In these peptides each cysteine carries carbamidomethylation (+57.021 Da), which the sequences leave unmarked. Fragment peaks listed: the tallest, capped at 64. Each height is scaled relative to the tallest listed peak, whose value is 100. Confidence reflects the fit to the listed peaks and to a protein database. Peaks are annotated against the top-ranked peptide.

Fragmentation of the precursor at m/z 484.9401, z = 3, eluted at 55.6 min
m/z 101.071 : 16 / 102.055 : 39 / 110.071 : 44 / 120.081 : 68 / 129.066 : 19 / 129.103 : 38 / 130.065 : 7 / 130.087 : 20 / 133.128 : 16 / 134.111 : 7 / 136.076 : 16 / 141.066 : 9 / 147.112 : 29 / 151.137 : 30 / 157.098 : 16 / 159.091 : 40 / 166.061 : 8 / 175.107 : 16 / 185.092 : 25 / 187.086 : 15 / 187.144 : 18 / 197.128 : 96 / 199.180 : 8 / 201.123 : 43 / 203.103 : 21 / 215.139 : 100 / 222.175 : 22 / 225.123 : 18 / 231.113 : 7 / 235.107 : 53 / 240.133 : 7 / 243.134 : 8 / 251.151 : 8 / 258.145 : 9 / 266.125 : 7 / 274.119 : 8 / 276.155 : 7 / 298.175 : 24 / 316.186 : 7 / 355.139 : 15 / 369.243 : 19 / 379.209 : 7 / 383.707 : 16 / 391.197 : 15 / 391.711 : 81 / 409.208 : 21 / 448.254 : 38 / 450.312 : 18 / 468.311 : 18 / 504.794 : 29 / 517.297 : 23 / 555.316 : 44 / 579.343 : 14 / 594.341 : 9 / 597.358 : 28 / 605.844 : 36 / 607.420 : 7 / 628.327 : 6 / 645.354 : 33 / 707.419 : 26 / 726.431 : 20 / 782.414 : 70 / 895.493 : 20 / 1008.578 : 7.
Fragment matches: 101.071 (imm. Q); 102.055 (a1); 110.071 (imm. H); 129.103 (y1-18); 130.087 (y1-17); 147.112 (y1); 175.107 (internal TT-28); 185.092 (internal TT-18); 203.103 (internal TT); 215.139 (a2); 225.123 (b2-18); 243.134 (b2); 251.151 (internal IH); 258.145 (y2-18); 266.125 (internal HQ); 276.155 (y2); 316.186 (a3); 379.209 (internal IHQ); 391.711 (y6^2); 448.254 (y7^2); 504.794 (y8^2); 517.297 (y4); 555.316 (y9^2); 605.844 (y10^2); 628.327 (y5-17); 645.354 (y5); 782.414 (y6); 895.493 (y7); 1008.578 (y8)
ID: ELTTLIHQLQEK 99%
Mods: none; Mass error: +0.1 ppm; Intensity explained: 51%; Bonds covered: 9 of 11; Protein: Kinectin (KTN1, Q86UP2); Residues: 326-337; Neutral mass: 1451.798 Da; Order taken from the database: E1-L2, L9-Q10

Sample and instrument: The sample was sourced from Homo sapiens. The sample: strain: HCA2-hTert; material: primary fibroblasts; genotype: wild type; treatment: heavy SILAC labeling (13C6 Arg, 13C6 Lys); time: 4 days of labeling; medium: SILAC MEM with 15% dialyzed FBS; setting: confluent quiescent culture; fraction: 4. Which fragmentation method? HCD.